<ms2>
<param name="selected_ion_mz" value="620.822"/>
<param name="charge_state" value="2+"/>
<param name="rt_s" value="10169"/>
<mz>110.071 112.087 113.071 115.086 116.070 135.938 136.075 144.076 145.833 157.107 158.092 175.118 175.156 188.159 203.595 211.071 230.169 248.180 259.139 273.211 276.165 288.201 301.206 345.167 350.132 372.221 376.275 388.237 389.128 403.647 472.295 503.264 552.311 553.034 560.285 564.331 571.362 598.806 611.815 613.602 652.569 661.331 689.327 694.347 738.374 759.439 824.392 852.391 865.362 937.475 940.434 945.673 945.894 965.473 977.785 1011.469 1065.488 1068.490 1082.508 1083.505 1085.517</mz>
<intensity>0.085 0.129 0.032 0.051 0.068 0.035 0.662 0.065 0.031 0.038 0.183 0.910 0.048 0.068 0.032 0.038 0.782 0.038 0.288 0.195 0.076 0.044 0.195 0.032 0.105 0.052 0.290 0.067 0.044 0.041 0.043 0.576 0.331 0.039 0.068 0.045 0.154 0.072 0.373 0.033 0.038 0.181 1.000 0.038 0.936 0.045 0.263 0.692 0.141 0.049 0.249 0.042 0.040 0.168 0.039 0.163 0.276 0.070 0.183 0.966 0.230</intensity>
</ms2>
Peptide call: [TMT6plex]-ASDGEYLTR, almost certain, 99%
Theoretical neutral mass: 1239.6298 Da; Intensity explained: 70%; Backbone bonds with an ion: 8 of 8; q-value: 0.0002; From protein: Uncharacterized protein (CHLRE_10g454600v5, A0A2K3DBE6); Observed mass: 1239.629 Da; Order taken from the database: none
Annotation:
mz,ion
175.118,y1+
276.165,y2+
552.311,y4+
738.374,y6+
940.434,y8+
301.206,b1+
388.237,b2+
503.264,b3+
560.285,b4+
689.327,b5+
852.391,b6+
965.473,b7+
157.107,y1-H2O+
158.092,y1-NH3+
259.139,y2-NH3+
372.221,y3-NH3+
273.211,a1+
661.331,a5+
824.392,a6+
937.475,a7+
611.815,parent-H2O++
350.132,int. GEY
389.128,int. SDGE
112.087,imm(R-NH3)
136.075,imm(Y)
230.169,cleaved tag

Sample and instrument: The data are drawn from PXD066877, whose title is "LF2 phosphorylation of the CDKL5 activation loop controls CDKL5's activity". In terms of species, the sample is from Chlamydomonas reinhardtii. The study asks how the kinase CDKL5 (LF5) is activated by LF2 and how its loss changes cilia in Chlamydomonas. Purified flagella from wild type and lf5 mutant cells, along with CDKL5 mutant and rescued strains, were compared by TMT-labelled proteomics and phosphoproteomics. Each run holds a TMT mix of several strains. Recorded for this sample: method: TMT 6-plex, Q Exactive Plus. The peptides come from proteins digested with trypsin. These are HCD spectra.